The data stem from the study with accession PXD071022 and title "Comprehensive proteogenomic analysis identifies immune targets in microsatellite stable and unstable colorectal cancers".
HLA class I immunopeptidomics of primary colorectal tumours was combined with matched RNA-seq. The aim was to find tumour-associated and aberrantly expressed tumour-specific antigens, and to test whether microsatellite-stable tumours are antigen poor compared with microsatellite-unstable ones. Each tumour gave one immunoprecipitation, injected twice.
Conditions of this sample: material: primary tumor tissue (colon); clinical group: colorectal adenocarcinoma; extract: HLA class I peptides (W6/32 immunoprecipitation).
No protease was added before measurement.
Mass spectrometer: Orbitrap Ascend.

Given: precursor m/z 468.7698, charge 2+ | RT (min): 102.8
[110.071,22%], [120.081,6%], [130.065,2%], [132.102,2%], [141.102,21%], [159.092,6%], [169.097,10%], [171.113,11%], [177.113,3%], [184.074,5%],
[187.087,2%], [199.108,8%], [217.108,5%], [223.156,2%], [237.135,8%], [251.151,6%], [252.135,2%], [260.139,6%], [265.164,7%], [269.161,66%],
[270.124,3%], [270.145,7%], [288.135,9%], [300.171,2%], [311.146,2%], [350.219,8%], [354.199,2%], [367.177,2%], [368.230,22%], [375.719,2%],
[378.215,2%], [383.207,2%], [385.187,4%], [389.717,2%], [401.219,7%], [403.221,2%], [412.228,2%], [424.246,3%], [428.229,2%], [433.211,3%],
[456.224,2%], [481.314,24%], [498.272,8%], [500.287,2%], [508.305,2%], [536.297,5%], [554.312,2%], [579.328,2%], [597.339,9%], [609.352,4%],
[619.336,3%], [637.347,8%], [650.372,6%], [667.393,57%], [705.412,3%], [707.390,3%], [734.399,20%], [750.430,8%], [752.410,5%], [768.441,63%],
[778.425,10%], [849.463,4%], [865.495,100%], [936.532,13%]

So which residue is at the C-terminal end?
Leucine or isoleucine, written L/I.

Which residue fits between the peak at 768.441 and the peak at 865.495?
Gap of 97.054 observed, consistent with residue mass 97.053 for proline (P).

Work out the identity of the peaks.
865.495 (y7), 269.161 (y2), 768.441 (y6), 667.393 (y5), 481.314 (y4), 110.071 (imm H), 368.230 (y3), 141.102 (a2), 734.399 (int PTWLVH), 936.532 (precursor), 171.113 (int PT-CO), 169.097 (b2), 288.135 (int TW), 597.339 (int PTWLV), 199.108 (int PT), 350.219 (y3-H2O), 237.135 (int VH), 498.272 (int PTWL), 750.430 (y6-H2O), 401.219 (int TWL), 270.145 (b3), 650.372 (b6-H2O), 251.151 (y2-H2O), 260.139 (int TW-CO), 159.092 (imm W), 536.297 (int WLVH), 385.187 (int PTW), 270.124 (int TW-H2O), 424.246 (y7-H2O^2), 300.171 (int WL), 428.229 (a4), 132.102 (y1), 500.287 (int TWLV), 252.135 (b3-H2O), 456.224 (b4), 375.719 (y6-H2O^2), 403.221 (b7^2), 383.207 (int TWL-H2O), 367.177 (int PTW-H2O)

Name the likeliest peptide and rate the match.
APTWLVHL [near certain, 99%]

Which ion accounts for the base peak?
The peak at m/z 865.495 comes from y7, that is, the last 7 residues (PTWLVHL), charge 1+.

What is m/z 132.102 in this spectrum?
That's y1 at m/z 132.102, in other words the last residue (L), charge 1+.

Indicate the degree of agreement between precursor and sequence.
The computed m/z is 468.7687; the error is therefore +2.3 ppm.